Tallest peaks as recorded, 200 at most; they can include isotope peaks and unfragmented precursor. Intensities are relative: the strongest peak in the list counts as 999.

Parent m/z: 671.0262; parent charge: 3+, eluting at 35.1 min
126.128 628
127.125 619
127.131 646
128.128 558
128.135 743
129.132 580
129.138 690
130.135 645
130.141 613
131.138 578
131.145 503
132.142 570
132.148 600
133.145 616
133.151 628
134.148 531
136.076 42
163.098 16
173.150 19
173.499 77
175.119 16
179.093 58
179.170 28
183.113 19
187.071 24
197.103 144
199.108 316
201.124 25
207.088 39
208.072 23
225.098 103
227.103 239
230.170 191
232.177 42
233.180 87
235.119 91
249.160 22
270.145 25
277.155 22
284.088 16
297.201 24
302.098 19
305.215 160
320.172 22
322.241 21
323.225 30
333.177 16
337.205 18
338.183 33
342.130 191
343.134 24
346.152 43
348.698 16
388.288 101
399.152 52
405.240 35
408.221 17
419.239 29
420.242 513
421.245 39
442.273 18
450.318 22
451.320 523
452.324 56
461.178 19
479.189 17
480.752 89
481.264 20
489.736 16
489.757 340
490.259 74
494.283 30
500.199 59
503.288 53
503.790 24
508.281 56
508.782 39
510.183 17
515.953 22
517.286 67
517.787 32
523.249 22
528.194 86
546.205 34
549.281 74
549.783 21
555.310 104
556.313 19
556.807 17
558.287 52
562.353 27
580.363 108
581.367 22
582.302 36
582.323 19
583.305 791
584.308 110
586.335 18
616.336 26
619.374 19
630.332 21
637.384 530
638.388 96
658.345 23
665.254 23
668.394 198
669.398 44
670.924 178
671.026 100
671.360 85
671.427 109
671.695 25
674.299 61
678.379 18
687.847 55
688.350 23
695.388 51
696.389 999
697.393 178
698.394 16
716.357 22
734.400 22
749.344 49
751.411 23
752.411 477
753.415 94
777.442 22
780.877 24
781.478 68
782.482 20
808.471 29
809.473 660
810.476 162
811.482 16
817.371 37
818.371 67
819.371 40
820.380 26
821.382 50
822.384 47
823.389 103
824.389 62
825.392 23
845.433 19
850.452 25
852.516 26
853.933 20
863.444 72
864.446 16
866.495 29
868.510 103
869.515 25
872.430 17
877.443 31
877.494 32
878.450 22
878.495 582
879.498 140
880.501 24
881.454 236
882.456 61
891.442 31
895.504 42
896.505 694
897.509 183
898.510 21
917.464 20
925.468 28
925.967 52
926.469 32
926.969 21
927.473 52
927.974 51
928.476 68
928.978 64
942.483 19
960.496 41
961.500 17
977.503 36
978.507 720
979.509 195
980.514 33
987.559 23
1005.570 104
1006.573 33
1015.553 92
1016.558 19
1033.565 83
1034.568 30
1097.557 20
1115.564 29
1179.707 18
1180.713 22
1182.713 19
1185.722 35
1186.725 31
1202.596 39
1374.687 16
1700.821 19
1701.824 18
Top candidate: [TMTpro]-DYILSHPEDGEK[TMTpro]
Confidence in the match: 99%
Monoisotopic mass: 2010.0555 Da; Error: +0.6 ppm; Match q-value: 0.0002; From protein: Dedicator of cytokinesis protein 4 (Dock4, A0A8I5ZNR8); Position in protein: 1537-1548; Observed mass: 2010.057 Da; Order not shown by the fragments: none
Annotation:
- 126.128: reporter
- 127.125: reporter
- 127.131: reporter
- 128.128: reporter
- 128.135: reporter
- 129.132: reporter
- 129.138: reporter
- 130.135: reporter
- 130.141: reporter
- 131.138: reporter
- 131.145: reporter
- 132.142: reporter
- 132.148: reporter
- 133.145: reporter
- 133.151: reporter
- 134.148: reporter
- 136.076: Imm-Y
- 183.113: internal LS-H2O
- 187.071: internal GE
- 197.103: internal SH-CO
- 199.108: internal PE-CO
- 201.124: internal LS
- 207.088: internal SH-H2O
- 225.098: internal SH
- 227.103: internal PE
- 235.119: internal HP
- 249.160: internal YI-CO
- 277.155: internal YI
- 284.088: internal EDG-H2O
- 302.098: internal EDG
- 305.215: whole tag
- 320.172: internal LSH-H2O
- 338.183: internal LSH
- 342.130: internal PED
- 343.134: internal PED M+1
- 399.152: internal PEDG
- 420.242: b(1)
- 421.245: b(1) M+1
- 451.320: y(1)
- 452.324: y(1) M+1
- 479.189: internal HPED
- 480.752: y(6)-H2O++
- 489.757: y(6)++
- 490.259: y(6)++ M+1
- 508.281: b(6)-H2O++
- 508.782: b(6)-H2O++ M+1
- 517.286: b(6)++
- 517.787: b(6)++ M+1
- 528.194: internal PEDGE
- 549.281: y(7)-H2O++
- 549.783: y(7)-H2O++ M+1
- 555.310: a(2)
- 556.313: a(2) M+1
- 556.807: b(7)-H2O++
- 558.287: y(7)++
- 562.353: y(2)-H2O
- 580.363: y(2)
- 581.367: y(2) M+1
- 583.305: b(2)
- 584.308: b(2) M+1
- 619.374: y(3)-H2O
- 630.332: b(8)++
- 637.384: y(3)
- 638.388: y(3) M+1
- 658.345: y(9)++
- 668.394: a(3)
- 669.398: a(3) M+1
- 671.026: precursor+++
- 671.360: precursor+++ M+1
- 671.695: precursor+++ M+2
- 678.379: b(3)-H2O
- 687.847: b(9)++
- 688.350: b(9)++ M+1
- 696.389: b(3)
- 697.393: b(3) M+1
- 698.394: b(3) M+2
- 716.357: b(10)++
- 734.400: y(4)-H2O
- 752.411: y(4)
- 753.415: y(4) M+1
- 780.877: b(11)++
- 781.478: a(4)
- 782.482: a(4) M+1
- 809.473: b(4)
- 810.476: b(4) M+1
- 811.482: b(4) M+2
- 863.444: y(5)-H2O
- 864.446: y(5)-H2O M+1
- 868.510: a(5)
- 869.515: a(5) M+1
- 878.495: b(5)-H2O
- 879.498: b(5)-H2O M+1
- 880.501: b(5)-H2O M+2
- 881.454: y(5)
- 882.456: y(5) M+1
- 896.505: b(5)
- 897.509: b(5) M+1
- 898.510: b(5) M+2
- 960.496: y(6)-H2O
- 961.500: y(6)-H2O M+1
- 978.507: y(6)
- 979.509: y(6) M+1
- 980.514: y(6) M+2
- 1005.570: a(6)
- 1006.573: a(6) M+1
- 1015.553: b(6)-H2O
- 1016.558: b(6)-H2O M+1
- 1033.565: b(6)
- 1034.568: b(6) M+1
- 1097.557: y(7)-H2O
- 1115.564: y(7)
- 1202.596: y(8)
- 1374.687: b(9)

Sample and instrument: The sample derives from Rattus norvegicus. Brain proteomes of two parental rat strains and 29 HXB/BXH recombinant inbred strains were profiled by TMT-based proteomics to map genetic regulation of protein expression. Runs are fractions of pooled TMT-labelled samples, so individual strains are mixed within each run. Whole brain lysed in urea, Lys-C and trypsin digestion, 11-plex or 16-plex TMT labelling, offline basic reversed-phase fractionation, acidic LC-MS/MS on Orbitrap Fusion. Sample details: material: whole brain. Digestion enzyme: trypsin. Acquired on Orbitrap Fusion with HCD.